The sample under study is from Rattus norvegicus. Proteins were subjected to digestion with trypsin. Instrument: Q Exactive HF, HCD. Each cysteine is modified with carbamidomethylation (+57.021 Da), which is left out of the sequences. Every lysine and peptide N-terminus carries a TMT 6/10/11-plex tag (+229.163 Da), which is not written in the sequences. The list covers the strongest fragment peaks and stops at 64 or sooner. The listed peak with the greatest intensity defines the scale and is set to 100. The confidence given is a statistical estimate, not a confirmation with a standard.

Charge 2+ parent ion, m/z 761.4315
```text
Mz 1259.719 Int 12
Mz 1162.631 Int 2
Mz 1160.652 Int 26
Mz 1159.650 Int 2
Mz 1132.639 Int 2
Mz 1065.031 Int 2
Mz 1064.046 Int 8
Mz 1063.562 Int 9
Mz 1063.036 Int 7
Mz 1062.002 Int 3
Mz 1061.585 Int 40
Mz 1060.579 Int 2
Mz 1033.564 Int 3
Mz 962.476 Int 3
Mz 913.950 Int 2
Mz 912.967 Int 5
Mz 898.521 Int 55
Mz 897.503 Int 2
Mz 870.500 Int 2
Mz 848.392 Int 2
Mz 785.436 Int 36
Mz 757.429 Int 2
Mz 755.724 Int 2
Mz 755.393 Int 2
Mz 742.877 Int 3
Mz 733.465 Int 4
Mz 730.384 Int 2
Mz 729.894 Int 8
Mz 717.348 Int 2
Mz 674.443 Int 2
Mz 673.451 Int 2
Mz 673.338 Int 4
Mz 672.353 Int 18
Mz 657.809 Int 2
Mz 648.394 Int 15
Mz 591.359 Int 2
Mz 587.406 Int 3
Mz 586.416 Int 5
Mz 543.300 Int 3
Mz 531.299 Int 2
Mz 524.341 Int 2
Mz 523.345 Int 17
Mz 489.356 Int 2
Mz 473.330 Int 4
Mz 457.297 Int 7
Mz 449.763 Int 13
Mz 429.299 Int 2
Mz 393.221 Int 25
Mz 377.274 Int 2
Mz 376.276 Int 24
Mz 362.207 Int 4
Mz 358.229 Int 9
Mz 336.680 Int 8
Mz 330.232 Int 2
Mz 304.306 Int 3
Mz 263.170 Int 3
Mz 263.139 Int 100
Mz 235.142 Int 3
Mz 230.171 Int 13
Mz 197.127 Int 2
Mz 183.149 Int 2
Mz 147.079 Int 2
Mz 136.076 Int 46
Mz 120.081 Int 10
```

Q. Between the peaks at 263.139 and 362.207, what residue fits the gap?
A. Spacing 99.068 -> valine (V), residue mass 99.068.

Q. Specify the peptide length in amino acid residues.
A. It has 11 residues.

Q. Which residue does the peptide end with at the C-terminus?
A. Phenylalanine, written F.

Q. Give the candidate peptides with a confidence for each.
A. {"GQQELLYVVPF": "confident, 99%"}

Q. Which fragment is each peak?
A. 263.139 [y2 +PF], 362.207 [y3 +V], 672.353 [b4], 785.436 [b5 +L], 898.521 [b6 +L], 1061.585 [b7 +Y], 1160.652 [b8 +V], 1259.719 [b9 +V], 197.127 [int(VP)], 120.081 [immonium F], 136.076 [immonium Y], 230.171 [tag ion]

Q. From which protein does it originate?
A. CCR4-NOT transcription complex, subunit 1 (Cnot1, G3V7M0), residues 1228 to 1238.

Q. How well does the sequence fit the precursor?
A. The calculated m/z comes out at 761.4294, for an error of +2.8 ppm.

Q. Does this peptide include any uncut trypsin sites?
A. Missed sites: 0.